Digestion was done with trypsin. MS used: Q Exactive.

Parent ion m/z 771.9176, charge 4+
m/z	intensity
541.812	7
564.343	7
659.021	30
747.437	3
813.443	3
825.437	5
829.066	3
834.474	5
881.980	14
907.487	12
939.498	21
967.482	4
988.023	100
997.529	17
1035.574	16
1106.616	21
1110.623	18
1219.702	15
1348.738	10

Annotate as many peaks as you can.
564.34 y4, 659.02 y17³⁺, 747.44 b6, 825.44 y14²⁺, 834.47 b7, 881.98 y15²⁺, 907.49 y7, 939.50 y16²⁺, 988.02 y17²⁺, 997.53 b8, 1035.57 y8, 1106.62 y9, 1110.62 b9, 1219.70 y10, 1348.74 y11

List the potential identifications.
KKFETLSYLPDLSDVELAKEVDYLLR
ID confidence: very strong

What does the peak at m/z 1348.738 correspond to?
m/z 1348.738: y11, the last 11 residues (ELAKEVDYLLR), charge 1+.

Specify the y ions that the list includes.
y4, y7, y8, y9, y10, y11, y14, y15, y16 and y17.